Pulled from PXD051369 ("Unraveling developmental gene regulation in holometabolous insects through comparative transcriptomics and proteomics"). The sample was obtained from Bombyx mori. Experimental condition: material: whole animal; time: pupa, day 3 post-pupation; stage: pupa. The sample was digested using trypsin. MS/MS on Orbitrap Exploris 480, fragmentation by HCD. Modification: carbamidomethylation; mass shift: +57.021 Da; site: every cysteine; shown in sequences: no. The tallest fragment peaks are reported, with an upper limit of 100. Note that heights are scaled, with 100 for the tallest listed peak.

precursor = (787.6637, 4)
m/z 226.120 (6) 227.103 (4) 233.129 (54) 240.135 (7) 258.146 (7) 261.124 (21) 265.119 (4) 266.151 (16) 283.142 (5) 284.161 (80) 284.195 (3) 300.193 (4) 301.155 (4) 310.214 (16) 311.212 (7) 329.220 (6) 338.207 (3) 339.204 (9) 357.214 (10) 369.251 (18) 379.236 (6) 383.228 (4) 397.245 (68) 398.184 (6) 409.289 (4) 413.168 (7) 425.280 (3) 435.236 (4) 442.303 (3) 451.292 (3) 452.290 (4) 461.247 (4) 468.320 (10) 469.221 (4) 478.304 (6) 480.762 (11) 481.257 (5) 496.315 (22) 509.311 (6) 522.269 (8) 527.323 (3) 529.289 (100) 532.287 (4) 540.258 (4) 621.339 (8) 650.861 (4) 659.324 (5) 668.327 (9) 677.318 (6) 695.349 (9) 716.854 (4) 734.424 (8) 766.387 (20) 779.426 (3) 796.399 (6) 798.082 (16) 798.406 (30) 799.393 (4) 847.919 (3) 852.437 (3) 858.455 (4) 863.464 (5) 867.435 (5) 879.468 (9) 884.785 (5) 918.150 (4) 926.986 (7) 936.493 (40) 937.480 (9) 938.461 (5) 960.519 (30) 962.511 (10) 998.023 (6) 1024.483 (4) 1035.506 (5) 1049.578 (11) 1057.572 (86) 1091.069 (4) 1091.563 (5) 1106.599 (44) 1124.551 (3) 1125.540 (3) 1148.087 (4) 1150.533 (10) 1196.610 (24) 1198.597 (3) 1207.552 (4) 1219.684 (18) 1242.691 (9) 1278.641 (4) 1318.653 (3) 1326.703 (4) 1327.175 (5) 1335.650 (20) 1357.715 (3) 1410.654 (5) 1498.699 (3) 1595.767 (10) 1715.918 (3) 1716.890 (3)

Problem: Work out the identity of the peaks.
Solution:
* 227.10 = internal PE
* 233.13 = internal PY-CO
* 261.12 = internal PY
* 266.15 = b3-H2O
* 284.16 = b3
* 300.19 = internal IVS
* 310.21 = internal PVL
* 369.25 = a4
* 379.24 = b4-H2O
* 397.25 = b4
* 398.18 = internal PNW
* 435.24 = y3
* 468.32 = a5
* 469.22 = internal PNWA
* 478.30 = b5-H2O
* 480.76 = y8++
* 496.32 = b5
* 522.27 = y4
* 529.29 = y9++
* 540.26 = internal PNWAA
* 621.34 = y5
* 677.32 = internal PNWAAH
* 734.42 = y6
* 798.08 = y22+++
* 852.44 = y23+++
* 858.46 = y16++
* 863.46 = y7
* 884.79 = y24+++
* 926.99 = y17++
* 960.52 = y8
* 962.51 = y18++
* 998.02 = y19++
* 1057.57 = y9
* 1091.07 = y20++
* 1091.56 = y20++ isotope
* 1148.09 = y21++
* 1196.61 = y22++
* 1242.69 = y11
* 1357.72 = y12
* 1715.92 = y16

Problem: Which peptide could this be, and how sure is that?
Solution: SPVLVPYPNWAAHSTGLDGKPPEIVSPYR - confident, 99%